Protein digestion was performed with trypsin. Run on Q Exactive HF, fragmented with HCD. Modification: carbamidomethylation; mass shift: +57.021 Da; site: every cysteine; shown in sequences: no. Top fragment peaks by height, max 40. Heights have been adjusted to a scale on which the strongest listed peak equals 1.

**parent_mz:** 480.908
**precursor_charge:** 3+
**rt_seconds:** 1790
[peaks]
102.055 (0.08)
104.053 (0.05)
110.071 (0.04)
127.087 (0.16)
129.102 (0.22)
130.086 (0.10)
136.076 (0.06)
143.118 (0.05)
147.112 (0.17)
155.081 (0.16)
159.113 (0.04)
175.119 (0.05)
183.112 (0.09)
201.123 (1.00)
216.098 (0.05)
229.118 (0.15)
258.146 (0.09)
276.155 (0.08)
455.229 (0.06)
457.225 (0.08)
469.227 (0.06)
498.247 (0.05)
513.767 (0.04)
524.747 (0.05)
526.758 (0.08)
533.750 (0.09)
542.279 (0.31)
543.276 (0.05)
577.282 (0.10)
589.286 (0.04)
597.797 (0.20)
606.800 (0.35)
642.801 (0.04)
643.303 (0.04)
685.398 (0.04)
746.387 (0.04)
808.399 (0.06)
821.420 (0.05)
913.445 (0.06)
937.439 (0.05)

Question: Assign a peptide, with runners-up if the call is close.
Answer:
1. DLEGLSQRHEEK | very strong

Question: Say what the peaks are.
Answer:
| m/z | ion |
|---|---|
| 102.06 | E immonium |
| 110.07 | H immonium |
| 129.10 | y1-H2O |
| 130.09 | y1-NH3 |
| 147.11 | y1 |
| 201.12 | a2 |
| 216.10 | internal SQ |
| 229.12 | b2 |
| 258.15 | y2-H2O |
| 276.16 | y2 |
| 457.23 | y7++ |
| 513.77 | y8++ |
| 542.28 | y9++ |
| 597.80 | y10-H2O++ |
| 606.80 | y10++ |
| 808.40 | y6-H2O |
| 913.45 | y7 |